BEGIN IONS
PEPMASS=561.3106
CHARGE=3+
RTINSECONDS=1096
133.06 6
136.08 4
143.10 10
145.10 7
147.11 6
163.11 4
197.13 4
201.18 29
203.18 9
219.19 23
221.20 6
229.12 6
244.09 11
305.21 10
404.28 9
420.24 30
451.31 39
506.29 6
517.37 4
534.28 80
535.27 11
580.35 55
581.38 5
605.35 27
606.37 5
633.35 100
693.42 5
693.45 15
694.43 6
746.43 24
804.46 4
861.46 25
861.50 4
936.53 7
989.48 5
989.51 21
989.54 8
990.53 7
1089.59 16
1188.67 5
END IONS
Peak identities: 451.31 is y1+ +K[iTRAQ8plex], 580.35 is y2+ +E, 693.45 is y3+ +I, 936.53 is y5+ +DQ, 420.24 is b1+ +[iTRAQ8plex]-D, 534.28 is b2+ +N, 633.35 is b3+ +V, 746.43 is b4+ +I, 861.46 is b5+ +D, 989.51 is b6+ +Q, 804.46 is y4-NH3+, 506.29 is a2+, 605.35 is a3+, 229.12 is int. ID, 244.09 is int. DQ, 305.21 is tag ion
Top candidate: [iTRAQ8plex]-DNVIDQIEK[iTRAQ8plex]
Certainty: 0.99
Next best: none
Molecular formula: C59[13C]14H124N18[15N]2O24 | Theoretical neutral mass: 1680.9508 Da | Precursor error: -24.2 ppm | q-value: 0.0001 | Neutral mass: 1680.910 Da | Order not shown by the fragments: none

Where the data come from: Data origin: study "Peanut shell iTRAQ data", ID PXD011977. The material is from Arachis hypogaea. The sample: run type: fraction series; material: shell; extract: high-pH reversed-phase peptide fraction; itraq channels: mixed treatment conditions. Proteins were digested with trypsin. MS instrument: TripleTOF 5600.